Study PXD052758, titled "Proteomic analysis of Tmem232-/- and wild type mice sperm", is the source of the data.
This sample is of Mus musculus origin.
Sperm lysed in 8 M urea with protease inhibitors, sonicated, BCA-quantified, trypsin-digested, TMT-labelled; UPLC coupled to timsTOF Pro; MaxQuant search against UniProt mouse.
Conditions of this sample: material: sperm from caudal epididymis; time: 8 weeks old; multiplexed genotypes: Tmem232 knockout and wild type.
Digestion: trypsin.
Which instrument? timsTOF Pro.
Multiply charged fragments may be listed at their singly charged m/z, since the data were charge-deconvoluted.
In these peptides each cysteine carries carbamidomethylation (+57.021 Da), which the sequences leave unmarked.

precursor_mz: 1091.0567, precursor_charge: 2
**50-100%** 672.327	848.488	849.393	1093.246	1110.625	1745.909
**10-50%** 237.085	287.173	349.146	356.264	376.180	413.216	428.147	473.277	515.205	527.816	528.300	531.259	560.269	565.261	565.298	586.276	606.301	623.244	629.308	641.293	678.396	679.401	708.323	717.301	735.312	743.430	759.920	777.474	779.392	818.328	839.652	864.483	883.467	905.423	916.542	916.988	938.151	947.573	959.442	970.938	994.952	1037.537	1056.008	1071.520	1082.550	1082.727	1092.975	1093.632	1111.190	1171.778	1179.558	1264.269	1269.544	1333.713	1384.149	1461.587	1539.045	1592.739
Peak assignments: 565.298 [y5], 678.396 [y6], 777.474 [y7], 848.488 [y8], 947.573 [y9], 1333.713 [y12], 1745.909 [y16], 916.988 [y17++], 349.146 [b3], 735.312 [b7], 717.301 [b7-H2O], 959.442 [b9-H2O], 1082.550 [precursor-NH3++]
Sequence: GQYSPMAIEEQVAVIYAGVR
P(correct): 0.90
Molecular formula: C97H153N25O30S
Theoretical neutral mass: 2180.0936 Da
Precursor mass error: +2.4 ppm
Matched intensity: 22%
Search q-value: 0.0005
Neutral mass: 2180.099 Da
Residues the ladder does not order: G1-Y3, P5-A7, E9-Q11, Y16-R20